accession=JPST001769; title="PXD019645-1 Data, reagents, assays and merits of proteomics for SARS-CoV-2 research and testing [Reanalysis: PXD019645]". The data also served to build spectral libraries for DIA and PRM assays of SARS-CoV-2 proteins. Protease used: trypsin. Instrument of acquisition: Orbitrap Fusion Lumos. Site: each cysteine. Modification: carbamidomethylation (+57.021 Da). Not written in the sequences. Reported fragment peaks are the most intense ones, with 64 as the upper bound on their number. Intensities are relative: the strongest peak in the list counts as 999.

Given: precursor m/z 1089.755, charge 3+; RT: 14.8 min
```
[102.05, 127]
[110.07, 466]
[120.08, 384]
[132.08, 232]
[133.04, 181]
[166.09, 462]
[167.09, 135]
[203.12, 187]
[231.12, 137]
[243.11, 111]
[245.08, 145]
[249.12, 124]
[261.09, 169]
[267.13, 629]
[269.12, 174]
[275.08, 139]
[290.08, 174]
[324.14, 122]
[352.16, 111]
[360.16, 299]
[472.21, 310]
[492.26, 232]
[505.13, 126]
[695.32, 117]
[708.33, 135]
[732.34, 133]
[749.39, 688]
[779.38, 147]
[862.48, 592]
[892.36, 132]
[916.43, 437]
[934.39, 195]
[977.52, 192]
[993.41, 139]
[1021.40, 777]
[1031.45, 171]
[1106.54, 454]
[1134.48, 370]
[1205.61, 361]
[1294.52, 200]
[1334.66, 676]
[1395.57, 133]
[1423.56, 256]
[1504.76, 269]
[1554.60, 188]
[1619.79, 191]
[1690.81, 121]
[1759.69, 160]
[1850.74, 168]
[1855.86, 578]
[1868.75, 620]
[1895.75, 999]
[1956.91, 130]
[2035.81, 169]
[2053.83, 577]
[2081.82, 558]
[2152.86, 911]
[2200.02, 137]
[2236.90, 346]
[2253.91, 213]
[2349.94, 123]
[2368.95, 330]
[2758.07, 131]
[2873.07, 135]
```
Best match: GEERPYCEICEMFGHWATNCNDDETF
Match probability: 0.99
Not ruled out: n/a
Modifications: only the fixed ones
Matched intensity: 49%
Neutral mass: 3266.243 Da
Order taken from the database: G1-R4, P5-C7, F13-H15, N19-E24
Assigned peaks: b15 (1895.75), b17 (2152.86), b8 (1021.40), y2 (267.13), a16 (2053.83), b16 (2081.82), imm H (110.07), y1 (166.09), imm F (120.08), b9 (1134.48), b4 (472.21), b11 (1423.56), b18 (2253.91), b10 (1294.52), b12 (1554.60), imm C(cam) (133.04), int(CE) (290.08), int(EM) (261.09), int(DE) (245.08), int(NC) (275.08), a8 (993.41), a11 (1395.57), b7 (892.36), imm E (102.05), int(CNDD) (505.13), y2-H2O (249.12), b19-H2O (2349.94), int(HW) (324.14)